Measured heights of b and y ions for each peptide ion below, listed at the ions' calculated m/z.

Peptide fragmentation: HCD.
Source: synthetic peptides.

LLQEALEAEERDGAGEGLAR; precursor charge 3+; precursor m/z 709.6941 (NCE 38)
175.119	39	y1
227.175	15	b2
246.156	3	y2
355.234	8	b3
359.240	2	y3
416.262	25	y4
484.277	3	b4
501.260	11	y10++
545.304	3	y5
565.781	23	y11++
602.326	7	y6
630.302	7	y12++
665.821	39	y13++
673.363	4	y7
730.384	100	y8
786.884	32	y15++
822.403	47	y16++
845.411	19	y9
886.924	39	y17++
950.953	27	y18++
1007.495	5	y19++

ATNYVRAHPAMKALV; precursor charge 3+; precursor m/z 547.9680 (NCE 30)
118.086	30	y1
173.092	40	b2
231.170	25	y2
287.135	12	b3
365.220	84	y7++
430.302	16	y4
457.236	46	b8++
541.281	17	b10++
596.853	18	y11++
678.384	20	y12++
706.367	37	b13++
729.433	56	y7
735.406	73	y13++
762.909	22	b14++
776.405	21	b7
913.464	100	b8

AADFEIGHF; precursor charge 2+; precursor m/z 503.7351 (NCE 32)
143.081	100	b2
166.086	13	y1
258.108	68	b3
303.145	87	y2
360.167	96	y3
375.184	7	y6++
405.177	3	b4
473.251	75	y4
534.219	2	b5
602.293	58	y5
749.362	51	y6
864.389	81	y7
935.426	17	y8

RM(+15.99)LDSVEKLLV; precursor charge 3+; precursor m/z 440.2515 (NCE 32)
118.086	73	y1
304.144	67	b2
310.147	13	b5++
417.228	21	b3
532.255	67	b4
544.792	14	b9++
601.392	44	y5
619.287	100	b5
718.355	25	b6
847.398	52	b7